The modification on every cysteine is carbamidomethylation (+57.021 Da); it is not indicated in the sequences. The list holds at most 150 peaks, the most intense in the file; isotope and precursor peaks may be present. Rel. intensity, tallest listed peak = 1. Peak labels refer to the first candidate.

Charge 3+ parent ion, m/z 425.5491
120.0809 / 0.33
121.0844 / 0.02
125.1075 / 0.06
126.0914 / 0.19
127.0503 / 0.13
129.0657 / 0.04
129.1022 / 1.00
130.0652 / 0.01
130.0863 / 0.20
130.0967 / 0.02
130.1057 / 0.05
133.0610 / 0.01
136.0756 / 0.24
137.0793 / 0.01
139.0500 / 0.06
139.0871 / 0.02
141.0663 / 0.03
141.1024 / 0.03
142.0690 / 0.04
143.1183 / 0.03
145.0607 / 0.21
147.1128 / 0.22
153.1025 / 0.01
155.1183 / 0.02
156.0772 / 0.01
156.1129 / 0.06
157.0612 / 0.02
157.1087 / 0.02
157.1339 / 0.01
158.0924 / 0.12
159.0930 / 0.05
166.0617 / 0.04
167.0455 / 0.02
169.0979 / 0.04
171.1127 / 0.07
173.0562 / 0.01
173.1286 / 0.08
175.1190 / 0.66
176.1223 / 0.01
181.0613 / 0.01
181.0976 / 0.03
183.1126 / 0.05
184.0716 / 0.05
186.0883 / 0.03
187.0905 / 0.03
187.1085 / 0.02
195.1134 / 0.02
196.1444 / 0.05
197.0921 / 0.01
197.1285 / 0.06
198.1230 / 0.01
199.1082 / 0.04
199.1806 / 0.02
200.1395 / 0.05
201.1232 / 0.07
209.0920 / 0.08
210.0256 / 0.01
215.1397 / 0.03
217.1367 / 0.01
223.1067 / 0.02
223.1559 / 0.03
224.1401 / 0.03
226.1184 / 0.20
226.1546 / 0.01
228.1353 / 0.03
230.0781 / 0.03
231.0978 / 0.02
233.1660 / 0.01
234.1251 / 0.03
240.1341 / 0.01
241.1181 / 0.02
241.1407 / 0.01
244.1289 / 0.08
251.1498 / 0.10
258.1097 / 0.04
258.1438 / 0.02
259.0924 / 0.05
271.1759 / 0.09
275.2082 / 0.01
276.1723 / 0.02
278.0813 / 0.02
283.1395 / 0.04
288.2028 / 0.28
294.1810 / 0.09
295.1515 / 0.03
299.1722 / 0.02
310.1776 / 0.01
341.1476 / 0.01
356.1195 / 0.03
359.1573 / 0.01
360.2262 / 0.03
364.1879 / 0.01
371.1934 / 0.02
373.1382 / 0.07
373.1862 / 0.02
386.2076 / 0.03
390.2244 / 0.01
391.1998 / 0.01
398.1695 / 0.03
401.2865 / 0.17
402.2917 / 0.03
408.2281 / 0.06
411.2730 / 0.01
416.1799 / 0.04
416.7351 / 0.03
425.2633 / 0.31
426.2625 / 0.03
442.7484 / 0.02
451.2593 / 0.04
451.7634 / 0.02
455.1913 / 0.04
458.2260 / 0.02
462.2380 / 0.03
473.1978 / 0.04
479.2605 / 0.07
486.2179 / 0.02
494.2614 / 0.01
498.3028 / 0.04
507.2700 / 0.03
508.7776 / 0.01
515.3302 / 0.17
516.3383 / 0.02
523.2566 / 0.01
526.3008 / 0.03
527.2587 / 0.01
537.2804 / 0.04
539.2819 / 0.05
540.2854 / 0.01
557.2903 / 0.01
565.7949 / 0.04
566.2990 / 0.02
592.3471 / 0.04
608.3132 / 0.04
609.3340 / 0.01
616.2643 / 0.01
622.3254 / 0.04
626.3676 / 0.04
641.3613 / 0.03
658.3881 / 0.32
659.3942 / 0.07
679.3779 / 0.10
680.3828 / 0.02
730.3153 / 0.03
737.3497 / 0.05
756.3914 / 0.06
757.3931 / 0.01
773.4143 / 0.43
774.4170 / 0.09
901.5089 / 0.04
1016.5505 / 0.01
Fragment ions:
ion	m/z
y1	175.1190
y6	773.4143
y5	658.3881
y2	288.2028
b2	145.0607
y4	515.3302
y3	401.2865
b2-H2O	127.0503
y1-NH3	158.0924
y2-NH3	271.1759
y6 13C	774.4170
int(DE[Methyl]N)	373.1382
y5 13C	659.3942
y6-NH3	756.3914
b3-H2O	184.0716
y10(2+)	565.7949
y7(2+)	451.2593
y4-NH3	498.3028
y9(2+)	537.2804
y7	901.5089
int(GDKD)	416.1799
int(GGD)	230.0781
b5-H2O	356.1195
y5-NH3	641.3613
y3 13C	402.2917
y10(2+) 13C	566.2990
y1-H2O	157.1087
int(E[Methyl]NI)	371.1934
y4 13C	516.3383
y7(2+) 13C	451.7634
y7-NH3(2+)	442.7484
int(DE[Methyl]NI)	486.2179
y1 13C	176.1223
int(DKD)	359.1573
y8(2+)	508.7776
y6-NH3 13C	757.3931
Possible peptides:
  GSGGDKDE[Methyl]NILR - 0.90
Bond coverage: 10 of 11 | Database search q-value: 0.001 | Source protein: Phosphate acetyltransferase (pta, Q73RP3) | Location: 215-226 | Taxon: Treponema denticola

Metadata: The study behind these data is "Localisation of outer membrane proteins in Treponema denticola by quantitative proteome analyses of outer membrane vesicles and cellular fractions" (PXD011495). The sample under study is from Treponema denticola ATCC 35405. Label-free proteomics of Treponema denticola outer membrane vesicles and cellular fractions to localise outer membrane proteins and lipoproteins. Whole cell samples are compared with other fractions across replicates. Experimental condition: strain: ATCC 35405. The digesting enzyme was trypsin. Instrument | Q Exactive.